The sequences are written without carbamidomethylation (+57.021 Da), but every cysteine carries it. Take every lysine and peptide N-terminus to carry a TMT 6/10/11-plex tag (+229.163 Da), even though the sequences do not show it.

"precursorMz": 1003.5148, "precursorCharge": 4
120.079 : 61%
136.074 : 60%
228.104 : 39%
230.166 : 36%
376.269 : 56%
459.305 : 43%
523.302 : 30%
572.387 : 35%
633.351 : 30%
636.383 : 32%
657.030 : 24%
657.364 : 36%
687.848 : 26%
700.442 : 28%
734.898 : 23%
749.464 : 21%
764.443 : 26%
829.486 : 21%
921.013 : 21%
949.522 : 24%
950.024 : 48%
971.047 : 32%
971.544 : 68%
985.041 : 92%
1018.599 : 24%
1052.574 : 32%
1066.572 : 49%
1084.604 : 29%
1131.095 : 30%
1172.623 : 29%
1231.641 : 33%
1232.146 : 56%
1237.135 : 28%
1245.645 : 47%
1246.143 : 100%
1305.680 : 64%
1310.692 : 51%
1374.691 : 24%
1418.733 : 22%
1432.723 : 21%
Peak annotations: y1 = 376.269; y2 = 523.302; y3 = 636.383; y4 = 764.443; y10 = 1374.691; y10(2+) = 687.848; b14(2+) = 921.013; b15(2+) = 949.522; b15(3+) = 633.351; b16(2+) = 985.041; b16(3+) = 657.030; b17(2+) = 1066.572; b20(2+) = 1245.645; y2-CH4SO = 459.305; y3-CH4SO = 572.387; y4-CH4SO = 700.442; y5-CH4SO = 829.486; y8-CH4SO = 1084.604; y10-CH4SO = 1310.692; b20-NH3(2+) = 1237.135; Imm-F = 120.079; Imm-Y = 136.074; intact tag = 230.166; b16(3+) M+1 = 657.364; b15(2+) M+1 = 950.024; b20(2+) M+1 = 1246.143
First choice: RSEEALALPRDFLLGAYQTEFPEGPTEQLM(+15.99)K
Posterior probability: 90%
Competing matches: none in contention
Mods: oxidation on M30
Molecular formula: C174[13C]8H286N42[15N]2O55S
Theoretical neutral mass: 4010.0865 Da
Share of listed intensity explained: 68%
Cleavages seen: 10 of 30
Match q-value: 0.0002
From protein: Bifunctional epoxide hydrolase 2 (Ephx2, P34914)
Order taken from the database: R1-L14, Q18-E20, P22-E27

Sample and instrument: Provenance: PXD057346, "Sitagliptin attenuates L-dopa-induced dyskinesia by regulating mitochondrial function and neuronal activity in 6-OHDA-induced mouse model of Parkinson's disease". The sample was sourced from Mus musculus. The sample: run type: fraction series; material: striatum; mixed conditions: vehicle + L-dopa and sitagliptin + L-dopa; fraction: fraction 05. Protease used: trypsin. How were the spectra acquired? On Orbitrap Exploris 240, using HCD.